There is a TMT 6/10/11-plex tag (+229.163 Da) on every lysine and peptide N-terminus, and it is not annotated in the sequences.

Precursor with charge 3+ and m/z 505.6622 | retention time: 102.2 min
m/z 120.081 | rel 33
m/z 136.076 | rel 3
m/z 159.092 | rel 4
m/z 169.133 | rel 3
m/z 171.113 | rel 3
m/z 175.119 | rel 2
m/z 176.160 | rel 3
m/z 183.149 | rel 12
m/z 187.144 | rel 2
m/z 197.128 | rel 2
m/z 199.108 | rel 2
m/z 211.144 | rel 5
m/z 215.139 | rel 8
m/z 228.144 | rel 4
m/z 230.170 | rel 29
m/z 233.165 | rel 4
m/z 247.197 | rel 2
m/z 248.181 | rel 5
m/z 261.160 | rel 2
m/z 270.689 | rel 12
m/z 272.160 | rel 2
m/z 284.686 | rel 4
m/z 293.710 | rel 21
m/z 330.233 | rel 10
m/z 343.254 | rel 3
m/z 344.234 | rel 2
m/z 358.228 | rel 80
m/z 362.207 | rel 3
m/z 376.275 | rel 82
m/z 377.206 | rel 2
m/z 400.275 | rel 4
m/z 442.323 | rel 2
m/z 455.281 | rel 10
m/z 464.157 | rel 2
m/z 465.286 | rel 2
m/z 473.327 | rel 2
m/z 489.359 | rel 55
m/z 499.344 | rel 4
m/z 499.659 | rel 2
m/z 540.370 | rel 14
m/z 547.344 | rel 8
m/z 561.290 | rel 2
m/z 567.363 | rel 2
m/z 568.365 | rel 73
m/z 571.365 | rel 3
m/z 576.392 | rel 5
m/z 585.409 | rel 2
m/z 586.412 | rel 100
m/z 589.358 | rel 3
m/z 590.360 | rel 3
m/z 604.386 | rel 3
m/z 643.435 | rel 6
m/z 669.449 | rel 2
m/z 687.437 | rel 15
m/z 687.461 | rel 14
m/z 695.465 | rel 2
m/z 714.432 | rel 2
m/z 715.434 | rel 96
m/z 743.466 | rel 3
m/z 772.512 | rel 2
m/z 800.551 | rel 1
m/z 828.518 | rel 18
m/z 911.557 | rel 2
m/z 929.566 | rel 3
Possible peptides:
1) QPLFITPLK: 99%
Modified residues: only the fixed ones | Molecular formula: C68[13C]8H125N13[15N]2O16 | Precursor error: +0.7 ppm | Intensity explained: 86% | Bond coverage: 8 of 8 | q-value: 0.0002 | Observed mass: 1513.965 Da | Residues whose order the peaks leave open: none
Peak annotations:
| m/z | ion |
|---|---|
| 586.41 | y3 |
| 715.43 | b4 |
| 376.28 | y1 |
| 358.23 | b1 |
| 568.37 | b3 |
| 489.36 | y2 |
| 120.08 | imm F |
| 230.17 | tag ion |
| 293.71 | y3²⁺ |
| 828.52 | b5 |
| 687.44 | a4 |
| 687.46 | y4 |
| 540.37 | a3 |
| 183.15 | int. PL-CO |
| 330.23 | a1 |
| 455.28 | b2 |
| 215.14 | int. IT |
| 211.14 | int. PL |
| 233.17 | int. LF-CO |
| 929.57 | b6 |
| 171.11 | int. TP-CO |
| 362.21 | int. FIT |
| 197.13 | int. IT-H2O |
| 344.23 | y4²⁺ |
| 261.16 | int. LF |
| 911.56 | b6-H2O |
| 187.14 | int. IT-CO |
| 669.45 | y4-H2O |
| 199.11 | int. TP |
| 499.66 | precursor-H2O³⁺ |
| 800.55 | y5 |

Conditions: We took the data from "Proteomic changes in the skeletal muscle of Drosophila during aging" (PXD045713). Taxon: Drosophila melanogaster. Protease for the digest: trypsin. Run on Orbitrap Fusion, fragmented with HCD.